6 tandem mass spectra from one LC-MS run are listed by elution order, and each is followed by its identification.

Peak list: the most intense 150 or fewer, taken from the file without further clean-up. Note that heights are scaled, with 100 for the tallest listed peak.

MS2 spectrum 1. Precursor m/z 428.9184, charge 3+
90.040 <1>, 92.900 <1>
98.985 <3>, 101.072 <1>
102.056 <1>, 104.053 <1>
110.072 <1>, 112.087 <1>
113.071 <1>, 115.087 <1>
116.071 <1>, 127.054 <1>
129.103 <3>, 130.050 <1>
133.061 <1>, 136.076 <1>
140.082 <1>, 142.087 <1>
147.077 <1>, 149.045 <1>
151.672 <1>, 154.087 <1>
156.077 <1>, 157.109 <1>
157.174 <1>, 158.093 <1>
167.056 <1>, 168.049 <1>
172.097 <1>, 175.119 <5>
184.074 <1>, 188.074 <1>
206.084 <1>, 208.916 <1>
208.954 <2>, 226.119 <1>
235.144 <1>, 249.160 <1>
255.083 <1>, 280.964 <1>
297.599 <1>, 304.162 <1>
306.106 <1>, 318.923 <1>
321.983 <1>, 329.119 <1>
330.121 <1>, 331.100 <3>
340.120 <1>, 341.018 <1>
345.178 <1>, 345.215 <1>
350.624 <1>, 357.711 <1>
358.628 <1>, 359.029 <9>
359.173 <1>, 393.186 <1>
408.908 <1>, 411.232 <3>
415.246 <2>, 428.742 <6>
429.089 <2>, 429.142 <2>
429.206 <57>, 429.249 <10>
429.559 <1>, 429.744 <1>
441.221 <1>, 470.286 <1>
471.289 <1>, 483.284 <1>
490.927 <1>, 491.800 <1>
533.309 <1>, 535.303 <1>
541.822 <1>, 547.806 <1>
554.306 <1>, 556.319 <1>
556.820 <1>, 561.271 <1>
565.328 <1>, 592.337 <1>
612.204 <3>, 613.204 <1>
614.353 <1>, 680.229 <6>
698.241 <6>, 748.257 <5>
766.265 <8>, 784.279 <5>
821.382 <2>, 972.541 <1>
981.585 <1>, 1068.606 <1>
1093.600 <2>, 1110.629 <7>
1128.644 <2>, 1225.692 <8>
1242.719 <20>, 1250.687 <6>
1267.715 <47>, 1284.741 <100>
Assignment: RRVYRLHER
Posterior probability: 90%
Backbone bonds with an ion: 6 of 8; Protein match: Plectin (PLEC, Q15149); Protein positions: 609-617; Species: Homo sapiens; Neutral mass: 1283.733 Da
Marked peaks: 1284.741 is precursor, 1110.629 is b8, 175.119 is y1, 1093.600 is b8-17, 1128.644 is y8, 972.541 is y7, 136.076 is Imm-Y, 110.072 is Imm-H, 554.306 is y4, 981.585 is b7, 441.221 is y3, 157.109 is b2(2+), 112.087 is Imm-R-17, 556.319 is y8-17(2+), 357.711 is b5-17(2+), 102.056 is Imm-E, 304.162 is y2, 158.093 is y1-17

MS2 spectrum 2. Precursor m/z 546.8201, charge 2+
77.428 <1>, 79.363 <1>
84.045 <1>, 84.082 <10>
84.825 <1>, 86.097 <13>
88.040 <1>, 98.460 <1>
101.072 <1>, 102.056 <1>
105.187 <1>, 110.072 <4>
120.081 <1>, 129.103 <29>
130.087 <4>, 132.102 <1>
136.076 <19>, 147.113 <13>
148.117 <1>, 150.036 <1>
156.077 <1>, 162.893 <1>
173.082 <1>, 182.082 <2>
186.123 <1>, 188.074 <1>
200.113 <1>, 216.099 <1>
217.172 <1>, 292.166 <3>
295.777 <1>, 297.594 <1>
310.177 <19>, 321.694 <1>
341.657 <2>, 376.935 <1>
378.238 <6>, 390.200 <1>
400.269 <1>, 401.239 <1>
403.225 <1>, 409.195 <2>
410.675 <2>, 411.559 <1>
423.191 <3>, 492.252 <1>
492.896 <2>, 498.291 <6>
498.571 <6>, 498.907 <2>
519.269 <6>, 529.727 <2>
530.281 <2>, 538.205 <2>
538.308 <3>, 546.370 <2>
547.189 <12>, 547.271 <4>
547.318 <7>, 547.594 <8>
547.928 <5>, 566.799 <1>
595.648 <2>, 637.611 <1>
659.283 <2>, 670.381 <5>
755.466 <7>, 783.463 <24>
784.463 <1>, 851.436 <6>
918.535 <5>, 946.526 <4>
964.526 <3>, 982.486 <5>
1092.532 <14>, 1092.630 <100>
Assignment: KRWQAIYK
Posterior probability: 95%
Backbone bonds with an ion: 3 of 7; Protein match: Calpain small subunit 1 (CAPNS1, P04632); Protein positions: 172-179; Species: Homo sapiens; Neutral mass: 1091.626 Da
Marked peaks: 1092.630 is precursor, 129.103 is y1-18, 783.463 is b6, 136.076 is Imm-Y, 310.177 is y2, 86.097 is Imm-L/I, 147.113 is y1, 84.082 is Imm-K-17, 755.466 is a6, 918.535 is a7, 670.381 is b5, 130.087 is y1-17, 946.526 is b7, 538.308 is precursor-17(2+), 292.166 is y2-18, 84.045 is Imm-Q-17, 101.072 is Imm-Q, 148.117 is y1 M+1, 784.463 is b6 M+1

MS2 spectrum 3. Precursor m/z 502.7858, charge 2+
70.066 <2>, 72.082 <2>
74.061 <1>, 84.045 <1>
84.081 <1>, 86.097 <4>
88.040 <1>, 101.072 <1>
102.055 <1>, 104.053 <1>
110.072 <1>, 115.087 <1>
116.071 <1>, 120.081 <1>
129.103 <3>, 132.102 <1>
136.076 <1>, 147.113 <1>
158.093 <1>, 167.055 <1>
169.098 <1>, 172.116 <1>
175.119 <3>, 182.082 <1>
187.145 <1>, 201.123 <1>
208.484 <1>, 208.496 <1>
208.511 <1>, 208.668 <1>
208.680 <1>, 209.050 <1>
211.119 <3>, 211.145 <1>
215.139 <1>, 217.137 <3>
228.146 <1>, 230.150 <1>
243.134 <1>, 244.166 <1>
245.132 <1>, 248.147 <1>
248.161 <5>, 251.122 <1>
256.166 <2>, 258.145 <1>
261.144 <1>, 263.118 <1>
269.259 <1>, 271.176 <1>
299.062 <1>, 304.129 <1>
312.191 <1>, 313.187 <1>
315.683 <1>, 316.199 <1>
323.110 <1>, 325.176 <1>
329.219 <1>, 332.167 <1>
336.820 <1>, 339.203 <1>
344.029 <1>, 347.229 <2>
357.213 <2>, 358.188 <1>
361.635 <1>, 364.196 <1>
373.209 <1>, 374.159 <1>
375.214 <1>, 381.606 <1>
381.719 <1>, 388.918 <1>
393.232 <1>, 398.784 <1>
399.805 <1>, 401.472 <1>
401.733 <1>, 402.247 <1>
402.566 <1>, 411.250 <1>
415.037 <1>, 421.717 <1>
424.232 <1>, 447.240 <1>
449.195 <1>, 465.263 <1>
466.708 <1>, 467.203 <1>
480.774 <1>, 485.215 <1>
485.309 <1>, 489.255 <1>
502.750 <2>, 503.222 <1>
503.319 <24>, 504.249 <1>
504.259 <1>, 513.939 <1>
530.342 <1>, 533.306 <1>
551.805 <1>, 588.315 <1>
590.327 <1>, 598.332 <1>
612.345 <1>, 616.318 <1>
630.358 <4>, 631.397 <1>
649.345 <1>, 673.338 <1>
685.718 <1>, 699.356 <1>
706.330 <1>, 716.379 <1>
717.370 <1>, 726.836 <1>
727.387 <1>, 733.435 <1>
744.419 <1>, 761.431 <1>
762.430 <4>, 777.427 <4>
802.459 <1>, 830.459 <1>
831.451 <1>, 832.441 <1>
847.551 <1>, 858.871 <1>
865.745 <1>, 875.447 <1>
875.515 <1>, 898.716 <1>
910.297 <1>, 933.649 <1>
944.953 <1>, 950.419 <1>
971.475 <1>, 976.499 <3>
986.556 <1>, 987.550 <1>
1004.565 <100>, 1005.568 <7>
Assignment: ARFPSGTLR
Posterior probability: 90%
Backbone bonds with an ion: 6 of 8; Protein match: Disintegrin and metalloproteinase domain-containing protein 9 (ADAM9, Q13443); Protein positions: 5-13; Species: Homo sapiens; Neutral mass: 1003.557 Da
Marked peaks: 1004.565 is precursor, 1005.568 is precursor M+1, 86.097 is Imm-L/I, 777.427 is y7, 630.358 is y6, 211.119 is b2-17, 175.119 is y1, 70.066 is Imm-P, 228.146 is b2, 120.081 is Imm-F, 802.459 is a8, 717.370 is b7, 830.459 is b8, 158.093 is y1-17, 315.683 is y6(2+), 375.214 is b3, 358.188 is b3-17, 271.176 is y2-17, 533.306 is y5, 74.061 is Imm-T, 699.356 is b7-18, 616.318 is b6, 612.345 is y6-18

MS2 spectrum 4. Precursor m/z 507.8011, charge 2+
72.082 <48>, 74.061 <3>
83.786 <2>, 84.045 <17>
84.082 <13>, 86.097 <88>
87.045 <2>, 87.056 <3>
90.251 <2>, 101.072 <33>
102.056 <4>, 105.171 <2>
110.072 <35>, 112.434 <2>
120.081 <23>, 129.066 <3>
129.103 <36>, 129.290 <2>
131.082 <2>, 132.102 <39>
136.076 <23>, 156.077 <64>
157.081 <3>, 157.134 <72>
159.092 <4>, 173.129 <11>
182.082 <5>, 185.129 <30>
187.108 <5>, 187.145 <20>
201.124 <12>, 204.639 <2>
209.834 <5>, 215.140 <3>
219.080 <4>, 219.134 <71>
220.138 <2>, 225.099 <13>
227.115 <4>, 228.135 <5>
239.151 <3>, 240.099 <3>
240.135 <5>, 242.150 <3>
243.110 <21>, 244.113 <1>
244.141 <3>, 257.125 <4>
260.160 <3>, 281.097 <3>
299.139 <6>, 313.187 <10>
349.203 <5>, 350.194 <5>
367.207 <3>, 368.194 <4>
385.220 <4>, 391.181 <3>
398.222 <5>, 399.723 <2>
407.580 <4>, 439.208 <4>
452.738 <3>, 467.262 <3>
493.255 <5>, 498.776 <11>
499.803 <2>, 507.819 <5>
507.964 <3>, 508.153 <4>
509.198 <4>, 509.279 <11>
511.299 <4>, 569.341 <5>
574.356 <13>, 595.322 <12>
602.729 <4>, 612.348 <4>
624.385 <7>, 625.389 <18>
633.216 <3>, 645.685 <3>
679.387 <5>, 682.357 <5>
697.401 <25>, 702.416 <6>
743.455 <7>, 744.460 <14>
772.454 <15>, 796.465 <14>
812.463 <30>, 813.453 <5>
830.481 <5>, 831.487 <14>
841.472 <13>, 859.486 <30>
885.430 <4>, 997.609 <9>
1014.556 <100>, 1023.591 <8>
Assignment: ALQQKQVSL
Posterior probability: 99%
Backbone bonds with an ion: 7 of 8; Neutral mass: 1013.588 Da
Marked peaks: 86.097 is Imm-L/I, 157.134 is a2, 219.134 is y2, 72.082 is Imm-V, 132.102 is y1, 101.072 is Imm-Q, 812.463 is y7-18, 185.129 is b2, 697.401 is b6, 84.045 is Imm-Q-17, 796.465 is b7, 84.082 is Imm-K-17, 574.356 is y5, 201.124 is y2-18, 313.187 is b3, 702.416 is y6, 679.387 is b6-18, 830.481 is y7, 349.203 is b6(2+), 813.453 is y7-17, 569.341 is b5, 385.220 is int QQK, 220.138 is y2 M+1

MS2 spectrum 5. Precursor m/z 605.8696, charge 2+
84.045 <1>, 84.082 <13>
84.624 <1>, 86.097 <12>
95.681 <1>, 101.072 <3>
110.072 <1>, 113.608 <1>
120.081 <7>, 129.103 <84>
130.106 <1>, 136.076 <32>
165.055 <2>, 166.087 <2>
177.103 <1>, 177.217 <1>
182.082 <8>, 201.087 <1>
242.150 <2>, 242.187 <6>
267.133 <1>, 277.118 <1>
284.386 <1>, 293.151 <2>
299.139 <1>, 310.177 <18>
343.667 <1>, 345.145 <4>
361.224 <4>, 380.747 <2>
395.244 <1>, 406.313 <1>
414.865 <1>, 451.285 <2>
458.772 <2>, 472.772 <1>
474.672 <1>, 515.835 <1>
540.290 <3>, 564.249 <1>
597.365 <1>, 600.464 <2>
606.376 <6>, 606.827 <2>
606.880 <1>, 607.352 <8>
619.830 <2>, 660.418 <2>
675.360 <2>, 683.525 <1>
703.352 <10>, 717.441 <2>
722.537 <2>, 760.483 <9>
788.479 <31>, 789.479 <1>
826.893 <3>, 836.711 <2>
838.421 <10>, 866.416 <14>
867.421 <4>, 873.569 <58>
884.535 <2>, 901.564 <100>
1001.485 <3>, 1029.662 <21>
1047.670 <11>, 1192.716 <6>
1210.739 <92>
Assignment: KRVYLGALKY
Posterior probability: 99%
Backbone bonds with an ion: 5 of 9; Protein match: Pre-mRNA-processing-splicing factor 8 (PRPF8, Q6P2Q9); Protein positions: 85-94; Species: Homo sapiens; Neutral mass: 1209.725 Da
Marked peaks: 901.564 is b8, 1210.739 is precursor, 873.569 is a8, 136.076 is Imm-Y, 788.479 is b7, 1029.662 is b9, 310.177 is y2, 84.082 is Imm-K-17, 86.097 is Imm-L/I, 760.483 is a7, 182.082 is y1, 717.441 is b6, 884.535 is b8-17, 293.151 is y2-17, 451.285 is b8(2+), 242.150 is int LGA, 660.418 is b5, 789.479 is b7 M+1

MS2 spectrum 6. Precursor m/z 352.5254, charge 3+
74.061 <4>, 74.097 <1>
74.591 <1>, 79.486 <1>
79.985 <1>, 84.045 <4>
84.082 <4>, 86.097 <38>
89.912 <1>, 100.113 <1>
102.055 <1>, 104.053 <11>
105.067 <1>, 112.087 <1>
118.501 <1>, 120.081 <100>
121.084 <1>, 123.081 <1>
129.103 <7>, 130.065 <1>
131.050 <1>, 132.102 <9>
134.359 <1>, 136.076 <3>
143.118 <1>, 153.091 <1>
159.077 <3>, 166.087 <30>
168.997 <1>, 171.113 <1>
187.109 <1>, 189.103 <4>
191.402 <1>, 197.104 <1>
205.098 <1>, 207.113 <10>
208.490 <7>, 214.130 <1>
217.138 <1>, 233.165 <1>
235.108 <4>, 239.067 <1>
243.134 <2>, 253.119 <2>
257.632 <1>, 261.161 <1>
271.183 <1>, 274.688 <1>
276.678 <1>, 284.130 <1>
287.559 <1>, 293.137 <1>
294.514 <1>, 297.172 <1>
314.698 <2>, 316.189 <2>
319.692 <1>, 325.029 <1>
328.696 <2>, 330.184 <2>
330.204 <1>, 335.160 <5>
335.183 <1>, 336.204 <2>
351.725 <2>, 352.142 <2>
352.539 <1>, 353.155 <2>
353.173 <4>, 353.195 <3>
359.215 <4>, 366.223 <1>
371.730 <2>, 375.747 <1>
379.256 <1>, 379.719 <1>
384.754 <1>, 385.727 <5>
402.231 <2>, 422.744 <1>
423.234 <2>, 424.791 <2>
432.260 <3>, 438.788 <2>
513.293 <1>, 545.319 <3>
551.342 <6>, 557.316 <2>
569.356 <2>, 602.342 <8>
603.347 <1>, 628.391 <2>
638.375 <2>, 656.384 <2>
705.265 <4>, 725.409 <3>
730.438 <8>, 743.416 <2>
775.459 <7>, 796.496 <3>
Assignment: GRQKVSFSF
Posterior probability: 99%
Backbone bonds with an ion: 5 of 8; Protein match: Histone-lysine N-methyltransferase SETD2 (SETD2, Q9BYW2); Protein positions: 69-77; Species: Homo sapiens; Neutral mass: 1054.554 Da
Marked peaks: 120.081 is Imm-F, 166.087 is y1, 551.342 is b5-18, 84.082 is Imm-K-17, 235.108 is y2-18, 84.045 is Imm-Q-17, 656.384 is b6, 402.231 is b7(2+), 628.391 is a6, 638.375 is b6-18, 253.119 is y2, 569.356 is b5, 328.696 is b6(2+), 121.084 is Imm-F M+1, 214.130 is b2, 197.104 is b2-17, 319.692 is b6-18(2+), 187.109 is int VS, 112.087 is Imm-R-17

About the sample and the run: This sample is of Homo sapiens origin. Conditions of this sample: material: lung tumor tissue; clinical group: non-small cell lung carcinoma; extract: MHC class I immunoprecipitation (W6/32), eluted peptides. Protease digestion: not performed. The data come from orbitrap.